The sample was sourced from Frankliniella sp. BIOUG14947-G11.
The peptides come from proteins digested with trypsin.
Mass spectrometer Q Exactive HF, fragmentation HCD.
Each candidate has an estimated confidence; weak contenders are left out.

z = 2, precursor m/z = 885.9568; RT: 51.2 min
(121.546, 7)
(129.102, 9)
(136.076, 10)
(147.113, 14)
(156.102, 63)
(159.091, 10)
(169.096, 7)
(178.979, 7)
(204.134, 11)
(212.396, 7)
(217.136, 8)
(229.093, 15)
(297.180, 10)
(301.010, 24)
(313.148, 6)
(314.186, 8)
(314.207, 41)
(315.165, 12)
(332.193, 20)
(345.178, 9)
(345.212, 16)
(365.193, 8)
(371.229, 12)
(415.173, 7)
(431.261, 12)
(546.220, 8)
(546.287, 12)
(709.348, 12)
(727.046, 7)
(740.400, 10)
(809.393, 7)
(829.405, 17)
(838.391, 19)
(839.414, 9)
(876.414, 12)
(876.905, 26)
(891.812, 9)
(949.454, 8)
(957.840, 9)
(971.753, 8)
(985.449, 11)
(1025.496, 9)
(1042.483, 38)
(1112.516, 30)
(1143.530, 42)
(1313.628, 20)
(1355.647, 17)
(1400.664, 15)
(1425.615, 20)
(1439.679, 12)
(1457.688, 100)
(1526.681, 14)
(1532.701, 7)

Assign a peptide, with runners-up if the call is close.
LK[Lactyl]GSGLTGFEYDVQGK, 90%

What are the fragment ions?
ion	m/z
y1-18	129.102
imm Y	136.076
y1	147.113
y2	204.134
b2-17	297.180
b2	314.207
y3-17	315.165
y3	332.193
internal K[Lactyl]GS	345.178
b3	371.229
y4	431.261
y5	546.287
y6	709.348
y15^2+	829.405
y7	838.391
y9	1042.483
y10	1143.530
y12	1313.628
y13	1400.664
y14	1457.688

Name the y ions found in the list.
y1, y2, y3, y4, y5, y6, y7, y9, y10, y12, y13, y14 and y15.

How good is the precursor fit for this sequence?
Taking 885.9491 as the calculated m/z, the error equals +8.7 ppm.

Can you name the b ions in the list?
b2 and b3.

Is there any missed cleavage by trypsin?
Zero.